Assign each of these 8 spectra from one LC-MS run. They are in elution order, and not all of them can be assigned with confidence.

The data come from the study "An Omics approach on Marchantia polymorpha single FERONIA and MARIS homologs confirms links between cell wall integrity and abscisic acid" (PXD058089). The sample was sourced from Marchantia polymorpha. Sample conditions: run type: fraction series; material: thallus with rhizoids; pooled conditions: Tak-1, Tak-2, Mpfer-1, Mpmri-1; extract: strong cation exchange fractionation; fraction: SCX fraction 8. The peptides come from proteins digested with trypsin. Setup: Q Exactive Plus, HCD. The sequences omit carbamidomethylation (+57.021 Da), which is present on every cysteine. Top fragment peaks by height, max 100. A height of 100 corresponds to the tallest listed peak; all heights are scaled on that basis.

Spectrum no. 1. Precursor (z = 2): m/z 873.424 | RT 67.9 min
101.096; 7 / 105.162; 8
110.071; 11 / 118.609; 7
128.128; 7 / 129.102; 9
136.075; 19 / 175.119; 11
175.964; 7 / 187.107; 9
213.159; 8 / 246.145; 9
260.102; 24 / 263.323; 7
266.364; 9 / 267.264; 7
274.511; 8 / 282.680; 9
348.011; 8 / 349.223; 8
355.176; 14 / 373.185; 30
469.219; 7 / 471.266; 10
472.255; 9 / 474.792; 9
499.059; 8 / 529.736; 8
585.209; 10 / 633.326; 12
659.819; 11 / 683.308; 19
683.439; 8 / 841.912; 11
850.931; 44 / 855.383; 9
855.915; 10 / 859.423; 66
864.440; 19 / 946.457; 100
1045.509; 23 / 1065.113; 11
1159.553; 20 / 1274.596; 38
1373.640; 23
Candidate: GW[Oxidation]LVDNVSPEASAQTR
Posterior probability: 0.75
Alternative assignments: something unlisted, probability 0.25
Peak assignments:
946.457 → y(9)
859.423 → y(8)
1274.596 → y(12)
373.185 → b(3)
260.102 → b(2)
1045.509 → y(10)
1373.640 → y(13)
1159.553 → y(11)
683.308 → b(6)-18
355.176 → b(3)-18
633.326 → y(6)
175.119 → y(1)
187.107 → int. VS
472.255 → b(4)
213.159 → int. LV

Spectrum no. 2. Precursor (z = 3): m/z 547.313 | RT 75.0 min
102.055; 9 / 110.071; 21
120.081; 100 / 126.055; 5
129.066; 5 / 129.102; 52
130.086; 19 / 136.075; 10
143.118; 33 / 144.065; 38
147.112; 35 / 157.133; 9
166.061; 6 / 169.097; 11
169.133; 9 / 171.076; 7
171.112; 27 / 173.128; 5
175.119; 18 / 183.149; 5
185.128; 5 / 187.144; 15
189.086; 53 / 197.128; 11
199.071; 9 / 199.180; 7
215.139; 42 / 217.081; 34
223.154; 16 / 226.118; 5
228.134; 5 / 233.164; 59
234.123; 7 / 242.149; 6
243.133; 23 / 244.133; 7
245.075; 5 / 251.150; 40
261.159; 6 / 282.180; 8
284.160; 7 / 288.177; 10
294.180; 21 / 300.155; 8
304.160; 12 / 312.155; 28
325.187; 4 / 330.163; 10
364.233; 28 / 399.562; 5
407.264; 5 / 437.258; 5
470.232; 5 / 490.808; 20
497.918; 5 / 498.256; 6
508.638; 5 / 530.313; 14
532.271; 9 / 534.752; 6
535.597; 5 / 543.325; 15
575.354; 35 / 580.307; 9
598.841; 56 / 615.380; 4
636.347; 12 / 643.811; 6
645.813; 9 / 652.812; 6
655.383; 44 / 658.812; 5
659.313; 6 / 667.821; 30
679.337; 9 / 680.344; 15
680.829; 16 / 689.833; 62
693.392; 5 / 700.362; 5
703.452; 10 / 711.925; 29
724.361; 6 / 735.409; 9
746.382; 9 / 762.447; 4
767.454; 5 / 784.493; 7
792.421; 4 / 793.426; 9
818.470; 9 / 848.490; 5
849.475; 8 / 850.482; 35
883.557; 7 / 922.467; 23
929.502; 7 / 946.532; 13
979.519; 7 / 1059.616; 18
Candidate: DTILHIQDKPALFK via the M+1 peak
Posterior probability: 0.99
Modifications: none | Calculated mass: 1637.9141 Da | Residues the ladder does not order: P10-A11
Peak assignments:
120.081 → Imm-F
598.841 → y(10)^2
189.086 → a(2)
129.102 → y(1)-18
655.383 → y(11)^2
147.112 → y(1)
575.354 → y(5)
217.081 → b(2)
711.925 → y(12)^2
364.233 → int. ILH
312.155 → b(3)-18
294.180 → y(2)
110.071 → Imm-H
130.086 → y(1)-17
1059.616 → y(9)
530.313 → y(9)^2
946.532 → y(8)
330.163 → b(3)
703.452 → y(6)
288.177 → y(5)^2
580.307 → b(5)
818.470 → y(7)
199.071 → b(2)-18
282.180 → int. PAL
929.502 → y(8)-17
437.258 → y(11)^3
508.638 → y(13)^3
693.392 → b(6)
407.264 → y(3)
762.447 → y(13)^2

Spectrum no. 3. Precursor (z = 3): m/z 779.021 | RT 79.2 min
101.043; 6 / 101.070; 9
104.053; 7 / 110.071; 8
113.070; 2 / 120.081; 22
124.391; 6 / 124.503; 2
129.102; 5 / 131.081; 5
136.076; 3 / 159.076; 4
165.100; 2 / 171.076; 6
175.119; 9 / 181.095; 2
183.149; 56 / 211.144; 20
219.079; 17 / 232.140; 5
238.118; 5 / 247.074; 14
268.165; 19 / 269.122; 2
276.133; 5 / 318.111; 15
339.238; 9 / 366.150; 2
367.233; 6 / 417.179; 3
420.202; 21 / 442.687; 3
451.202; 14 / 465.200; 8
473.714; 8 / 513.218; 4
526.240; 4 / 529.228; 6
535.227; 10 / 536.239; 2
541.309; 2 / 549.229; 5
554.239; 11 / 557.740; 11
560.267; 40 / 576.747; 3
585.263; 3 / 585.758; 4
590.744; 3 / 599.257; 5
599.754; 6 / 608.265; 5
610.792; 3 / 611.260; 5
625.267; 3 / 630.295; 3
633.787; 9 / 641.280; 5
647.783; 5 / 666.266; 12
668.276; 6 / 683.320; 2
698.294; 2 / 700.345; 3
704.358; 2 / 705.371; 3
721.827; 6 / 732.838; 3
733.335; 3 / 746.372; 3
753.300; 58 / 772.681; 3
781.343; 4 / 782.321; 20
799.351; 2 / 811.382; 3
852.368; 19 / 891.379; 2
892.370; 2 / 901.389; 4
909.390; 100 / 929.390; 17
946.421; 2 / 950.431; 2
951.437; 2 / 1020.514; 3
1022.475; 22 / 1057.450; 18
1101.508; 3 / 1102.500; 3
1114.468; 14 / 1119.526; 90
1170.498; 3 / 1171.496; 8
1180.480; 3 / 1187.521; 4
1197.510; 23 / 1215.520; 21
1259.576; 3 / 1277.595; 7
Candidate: DMAVHGGNFQGTPIGVSMDNMR via the M+1 peak
Posterior probability: 0.99
Modifications: none | Calculated mass: 2333.0351 Da | Residues the ladder does not order: D1-M2, N20-M21
Peak assignments:
909.390 → y(8)
1119.526 → y(10)
753.300 → y(6)
183.149 → int. PI-28
560.267 → y(10)^2
1197.510 → b(12)-18
120.081 → Imm-F
1022.475 → y(9)
420.202 → y(3)
1215.520 → b(12)
211.144 → int. PI
782.321 → b(8)
268.165 → int. PIG
852.368 → y(7)
1057.450 → b(10)
929.390 → b(9)
219.079 → a(2)
318.111 → b(3)
1114.468 → b(11)
247.074 → b(2)
666.266 → y(5)
557.740 → b(11)^2
554.239 → b(5)
535.227 → y(4)
101.070 → Imm-Q
175.119 → y(1)
465.200 → b(9)^2
110.071 → Imm-H
1277.595 → y(12)
104.053 → Imm-M
367.233 → int. PIGV
599.754 → b(12)-17^2
529.228 → b(10)^2
668.276 → b(7)
599.257 → b(12)-18^2
608.265 → b(12)^2
647.783 → b(13)-18^2
549.229 → b(11)-17^2
131.081 → int. GT-28
276.133 → int. FQ
611.260 → b(6)
1187.521 → a(12)
159.076 → int. GT
526.240 → a(5)
1102.500 → y(10)-17
772.681 → precursor-18^3
417.179 → b(4)
1259.576 → y(12)-18
733.335 → b(15)-17^2
610.792 → y(11)^2
630.295 → y(12)-18^2
732.838 → b(15)-18^2
1101.508 → y(10)-18
366.150 → int. HGGN
891.379 → y(8)-18
950.431 → y(18)-18^2
892.370 → y(8)-17

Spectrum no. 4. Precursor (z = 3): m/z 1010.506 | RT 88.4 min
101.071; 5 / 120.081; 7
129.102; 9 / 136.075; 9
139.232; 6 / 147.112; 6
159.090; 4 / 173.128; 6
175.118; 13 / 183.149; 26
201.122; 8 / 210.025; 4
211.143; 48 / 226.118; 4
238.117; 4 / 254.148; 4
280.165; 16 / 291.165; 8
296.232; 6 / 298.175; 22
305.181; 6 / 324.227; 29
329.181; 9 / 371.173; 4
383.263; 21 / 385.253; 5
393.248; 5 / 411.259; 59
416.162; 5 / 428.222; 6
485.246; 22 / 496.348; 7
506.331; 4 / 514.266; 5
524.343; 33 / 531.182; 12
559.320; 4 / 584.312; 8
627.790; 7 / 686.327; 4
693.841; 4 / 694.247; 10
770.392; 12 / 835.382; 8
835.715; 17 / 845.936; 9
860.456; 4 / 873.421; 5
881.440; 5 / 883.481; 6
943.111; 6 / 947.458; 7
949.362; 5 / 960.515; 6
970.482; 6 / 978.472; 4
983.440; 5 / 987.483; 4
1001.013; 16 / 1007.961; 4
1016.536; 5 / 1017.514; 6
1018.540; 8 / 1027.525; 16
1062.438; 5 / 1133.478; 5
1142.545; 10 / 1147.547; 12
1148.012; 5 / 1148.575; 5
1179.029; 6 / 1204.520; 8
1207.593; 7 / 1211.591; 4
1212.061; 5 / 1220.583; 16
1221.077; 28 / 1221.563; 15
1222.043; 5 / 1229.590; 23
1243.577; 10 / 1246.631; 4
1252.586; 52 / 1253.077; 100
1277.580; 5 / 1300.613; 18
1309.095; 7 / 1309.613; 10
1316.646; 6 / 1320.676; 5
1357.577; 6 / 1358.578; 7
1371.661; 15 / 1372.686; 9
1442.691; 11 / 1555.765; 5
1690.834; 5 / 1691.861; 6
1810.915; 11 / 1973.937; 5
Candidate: ISPIIPNGM[Oxidation]DYPSALAAASDGSLWVGHGSK via the M+2 peak
Posterior probability: 0.65
Alternative assignments: ISPIIPN[Deamidated]GM[Oxidation]DYPSALAAASDGSLWVGHGSK via the M+1 peak, probability 0.30
The 1 Da shift has two readings: isotope or deamidation.
Peak assignments for the first candidate:
1253.077 → y(25)^2 isotope
411.259 → b(4)
1252.586 → y(25)^2
524.343 → b(5)
324.227 → int. PII
1229.590 → y(12)
298.175 → b(3)
485.246 → y(5)
383.263 → a(4)
1300.613 → y(13)
280.165 → b(3)-18
1027.525 → y(10)
1371.661 → y(14)
770.392 → y(7)
531.182 → int. PNGM[Oxidation]D
1442.691 → y(15)
1810.915 → y(19)
1243.577 → y(25)-18^2
694.247 → int. PNGM[Oxidation]DY
1142.545 → y(11)
136.075 → Imm-Y
129.102 → y(1)-18
584.312 → y(6)
201.122 → b(2)
291.165 → y(3)
496.348 → a(5)
173.128 → a(2)
428.222 → y(4)
147.112 → y(1)
883.481 → y(8)
514.266 → y(10)^2
393.248 → b(4)-18
1973.937 → y(20)
1555.765 → y(16)
159.090 → Imm-W
978.472 → y(20)-18^2
506.331 → b(5)-18
987.483 → y(20)^2
686.327 → y(14)^2
1211.591 → y(12)-18

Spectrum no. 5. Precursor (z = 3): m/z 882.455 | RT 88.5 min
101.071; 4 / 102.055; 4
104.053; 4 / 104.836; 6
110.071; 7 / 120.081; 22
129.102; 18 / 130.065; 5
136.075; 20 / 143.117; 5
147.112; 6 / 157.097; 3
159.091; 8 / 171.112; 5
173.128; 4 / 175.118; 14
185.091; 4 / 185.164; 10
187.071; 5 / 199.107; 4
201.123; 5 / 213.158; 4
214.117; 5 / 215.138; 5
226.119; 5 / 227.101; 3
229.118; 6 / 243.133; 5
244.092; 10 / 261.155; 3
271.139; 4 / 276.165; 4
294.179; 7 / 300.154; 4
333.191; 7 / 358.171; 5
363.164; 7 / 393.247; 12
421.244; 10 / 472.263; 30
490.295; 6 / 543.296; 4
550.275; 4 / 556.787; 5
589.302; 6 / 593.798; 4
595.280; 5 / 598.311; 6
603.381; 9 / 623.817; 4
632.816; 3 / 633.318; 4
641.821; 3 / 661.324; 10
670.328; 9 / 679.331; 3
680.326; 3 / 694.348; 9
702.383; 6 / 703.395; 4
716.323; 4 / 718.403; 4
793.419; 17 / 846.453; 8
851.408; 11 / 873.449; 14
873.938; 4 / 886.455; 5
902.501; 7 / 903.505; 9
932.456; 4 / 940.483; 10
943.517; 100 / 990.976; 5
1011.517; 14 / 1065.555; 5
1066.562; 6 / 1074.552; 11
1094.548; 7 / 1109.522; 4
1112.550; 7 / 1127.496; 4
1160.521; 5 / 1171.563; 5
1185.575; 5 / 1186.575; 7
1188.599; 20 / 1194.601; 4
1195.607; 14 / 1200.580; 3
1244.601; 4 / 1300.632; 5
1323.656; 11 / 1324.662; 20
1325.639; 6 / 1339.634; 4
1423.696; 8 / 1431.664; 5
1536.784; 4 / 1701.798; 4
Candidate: DQITHVVFATTSGVNMPGADLTLTR via the M+1 peak
Posterior probability: 0.99
Modifications: none | Calculated mass: 2643.3327 Da | Residues the ladder does not order: D1-Q2, I3-H5, T11-S12, G18-A19, T22-L23
Peak assignments:
943.517 → y(9)
472.263 → y(9)^2
120.081 → Imm-F
1188.599 → y(11)
129.102 → int. GV-28
793.419 → b(7)
1195.607 → b(11)-18
175.118 → y(1)
1011.517 → b(9)
851.408 → b(16)^2
1074.552 → y(10)
244.092 → b(2)
940.483 → b(8)
603.381 → y(5)
694.348 → b(6)
670.328 → b(13)-18^2
846.453 → y(8)
1112.550 → b(10)
1094.548 → b(10)-18
110.071 → Imm-H
598.311 → b(11)-18^2
229.118 → int. DL
490.295 → y(4)
358.171 → int. SGVN
1171.563 → y(11)-17
215.138 → int. IT
1300.632 → b(12)
595.280 → b(5)
187.071 → int. AD
556.787 → b(10)^2
201.123 → int. DL-28
214.117 → int. VN
226.119 → int. PGA
718.403 → y(6)
1339.634 → b(13)-18
276.165 → y(2)
1701.798 → b(16)
101.071 → Imm-Q
104.053 → Imm-M
271.139 → int. GVN
300.154 → int. ADL
679.331 → b(13)^2
641.821 → b(12)-18^2
157.097 → int. GV

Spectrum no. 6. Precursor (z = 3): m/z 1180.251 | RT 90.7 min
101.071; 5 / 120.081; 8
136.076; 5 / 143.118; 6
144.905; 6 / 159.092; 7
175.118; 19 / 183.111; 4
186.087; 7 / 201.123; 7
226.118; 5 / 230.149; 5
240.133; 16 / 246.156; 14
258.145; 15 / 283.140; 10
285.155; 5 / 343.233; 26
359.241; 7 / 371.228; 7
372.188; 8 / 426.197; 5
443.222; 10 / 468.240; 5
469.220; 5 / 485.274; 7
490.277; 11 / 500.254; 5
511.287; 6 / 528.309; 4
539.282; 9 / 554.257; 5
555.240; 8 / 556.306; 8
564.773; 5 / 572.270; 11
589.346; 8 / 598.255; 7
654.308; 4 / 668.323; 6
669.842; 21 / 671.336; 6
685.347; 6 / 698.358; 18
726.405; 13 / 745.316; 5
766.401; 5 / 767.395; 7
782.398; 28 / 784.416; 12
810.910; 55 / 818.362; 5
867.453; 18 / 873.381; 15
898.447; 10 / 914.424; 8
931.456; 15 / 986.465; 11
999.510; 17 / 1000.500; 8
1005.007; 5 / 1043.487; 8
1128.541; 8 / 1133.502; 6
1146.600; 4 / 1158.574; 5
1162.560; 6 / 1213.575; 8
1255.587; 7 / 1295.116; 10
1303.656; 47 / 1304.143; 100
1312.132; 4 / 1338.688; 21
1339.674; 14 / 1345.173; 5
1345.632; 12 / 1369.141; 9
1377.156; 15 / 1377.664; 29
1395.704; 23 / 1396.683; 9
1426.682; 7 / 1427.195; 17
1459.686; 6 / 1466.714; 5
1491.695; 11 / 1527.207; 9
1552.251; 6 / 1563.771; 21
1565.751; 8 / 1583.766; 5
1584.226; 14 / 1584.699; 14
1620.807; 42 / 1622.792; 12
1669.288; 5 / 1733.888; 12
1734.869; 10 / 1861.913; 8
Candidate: ISGINAEVM[Oxidation]PGQWEFQIGPAGPLETGDHVMIAR via the M+2 peak
Posterior probability: 0.95
Modifications: oxidation on M9 | Calculated mass: 3535.7228 Da | Residues the ladder does not order: I1-S2, P10-Q12, W13-E14, F15-Q16, P22-L23, G26-D27
Peak assignments:
810.910 → y(16)^2
1303.656 → y(24)^2
1620.807 → y(16)
1377.664 → y(25)^2 isotope
782.398 → y(15)^2
343.233 → a(4)
1395.704 → y(13)
1563.771 → y(15)
669.842 → y(12)^2
1338.688 → y(12)
175.118 → y(1)
698.358 → y(13)^2
867.453 → y(17)^2
1427.195 → y(26)^2 isotope
999.510 → y(9)
240.133 → b(3)-18
931.456 → b(9)
258.145 → b(3)
1377.156 → y(25)^2
246.156 → y(2)
726.405 → y(6)
1733.888 → y(17)
784.416 → b(8)
490.277 → y(4)
1295.116 → y(24)-17^2
283.140 → int. PGQ
898.447 → y(8)
539.282 → b(6)-17
120.081 → Imm-F
914.424 → b(9)-17
1213.575 → b(12)
556.306 → b(6)
1128.541 → y(10)
589.346 → y(5)
372.188 → int. SGIN
201.123 → b(2)
186.087 → int. NA
767.395 → b(8)-17
371.228 → b(4)
1426.682 → y(26)^2
159.092 → Imm-W
485.274 → b(5)
359.241 → y(3)
685.347 → b(7)
1162.560 → y(21)^2
668.323 → b(7)-17
468.240 → b(5)-17
285.155 → int. GIN
101.071 → Imm-Q
1005.007 → y(19)^2
469.220 → int. PGQW
1583.766 → y(29)^2
564.773 → y(10)^2
500.254 → y(9)^2
1466.714 → y(14)
226.118 → int. GPA
230.149 → a(3)
766.401 → b(8)-18
183.111 → b(2)-18
528.309 → a(6)

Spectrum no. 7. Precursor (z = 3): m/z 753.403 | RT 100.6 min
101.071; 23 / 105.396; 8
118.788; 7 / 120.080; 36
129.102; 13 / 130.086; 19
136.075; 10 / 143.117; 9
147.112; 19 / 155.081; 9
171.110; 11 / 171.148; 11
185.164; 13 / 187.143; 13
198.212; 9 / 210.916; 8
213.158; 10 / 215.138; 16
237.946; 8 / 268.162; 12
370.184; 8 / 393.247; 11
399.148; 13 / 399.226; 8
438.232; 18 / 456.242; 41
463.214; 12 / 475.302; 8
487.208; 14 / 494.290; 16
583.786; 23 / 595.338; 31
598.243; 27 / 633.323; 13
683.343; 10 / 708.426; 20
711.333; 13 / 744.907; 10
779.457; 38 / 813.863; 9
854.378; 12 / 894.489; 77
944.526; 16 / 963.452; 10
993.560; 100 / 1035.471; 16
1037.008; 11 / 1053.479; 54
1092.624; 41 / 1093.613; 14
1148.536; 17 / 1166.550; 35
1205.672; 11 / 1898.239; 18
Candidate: TSGPLPDADAQLVVDALTTFVK
Posterior probability: 0.99
Modifications: none | Calculated mass: 2257.1842 Da | Residues the ladder does not order: T1-L5, P6-D9, A10-Q11, F20-V21
Peak assignments:
993.560 → y(9)
894.489 → y(8)
1053.479 → b(11)
456.242 → b(5)
1092.624 → y(10)
779.457 → y(7)
120.080 → Imm-F
1166.550 → b(12)
595.338 → y(5)
598.243 → int. PDADAQ
101.071 → Imm-Q
708.426 → y(6)
147.112 → y(1)
130.086 → y(1)-17
438.232 → b(5)-18
494.290 → y(4)
215.138 → int. LT
1035.471 → b(11)-18
399.148 → int. PDAD
129.102 → y(1)-18
187.143 → int. LT-28
185.164 → int. LV-28
268.162 → int. GPL
854.378 → b(9)
393.247 → y(3)
213.158 → int. LV
155.081 → int. GP

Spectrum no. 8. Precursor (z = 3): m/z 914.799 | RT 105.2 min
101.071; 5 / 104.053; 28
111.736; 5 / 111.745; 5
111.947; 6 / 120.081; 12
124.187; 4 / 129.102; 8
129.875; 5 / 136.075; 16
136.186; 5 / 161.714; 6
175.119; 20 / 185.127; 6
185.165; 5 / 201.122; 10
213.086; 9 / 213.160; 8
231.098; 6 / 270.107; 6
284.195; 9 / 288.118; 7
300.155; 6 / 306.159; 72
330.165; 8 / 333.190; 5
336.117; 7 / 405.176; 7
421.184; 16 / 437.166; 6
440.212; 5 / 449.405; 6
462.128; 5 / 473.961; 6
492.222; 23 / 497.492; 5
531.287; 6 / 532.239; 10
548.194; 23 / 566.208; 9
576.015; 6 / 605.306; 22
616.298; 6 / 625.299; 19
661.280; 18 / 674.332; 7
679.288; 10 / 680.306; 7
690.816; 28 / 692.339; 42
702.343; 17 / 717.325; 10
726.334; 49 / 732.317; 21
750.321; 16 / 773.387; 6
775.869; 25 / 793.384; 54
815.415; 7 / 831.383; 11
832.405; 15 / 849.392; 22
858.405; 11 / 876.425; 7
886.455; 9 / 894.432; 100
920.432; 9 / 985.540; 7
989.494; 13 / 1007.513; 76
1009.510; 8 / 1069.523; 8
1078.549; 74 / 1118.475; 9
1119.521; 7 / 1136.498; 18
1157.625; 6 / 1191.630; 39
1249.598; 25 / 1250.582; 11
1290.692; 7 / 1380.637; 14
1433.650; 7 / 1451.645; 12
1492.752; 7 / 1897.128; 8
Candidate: ETGYDIAVASEIMAVLALTTSLADMR via the M+1 peak
Posterior probability: 0.99
Modifications: none | Calculated mass: 2740.3663 Da | Residues the ladder does not order: E1-T2, Y4-D5, S10-E11
Peak assignments:
894.432 → y(8)
1007.513 → y(9)
1078.549 → y(10)
306.159 → y(2)
793.384 → y(7)
692.339 → y(6)
1191.630 → y(11)
104.053 → Imm-M
1249.598 → b(12)
548.194 → b(5)-18
492.222 → y(4)
605.306 → y(5)
849.392 → b(8)
732.317 → b(7)-18
175.119 → y(1)
661.280 → b(6)-18
1136.498 → b(11)
750.321 → b(7)
421.184 → y(3)
136.075 → Imm-Y
1380.637 → b(13)
989.494 → y(9)-18
1451.645 → b(14)
831.383 → b(8)-18
679.288 → b(6)
201.122 → int. SL
920.432 → b(9)
566.208 → b(5)
284.195 → int. IAV
213.086 → b(2)-18
330.165 → int. SEI
213.160 → int. VL
674.332 → y(6)-18
288.118 → b(3)
336.117 → int. GYD
1290.692 → y(12)
1433.650 → b(14)-18
876.425 → y(8)-18
231.098 → b(2)
185.127 → int. IA
300.155 → int. DIA
437.166 → int. TGYD
270.107 → b(3)-18
185.165 → int. VL-28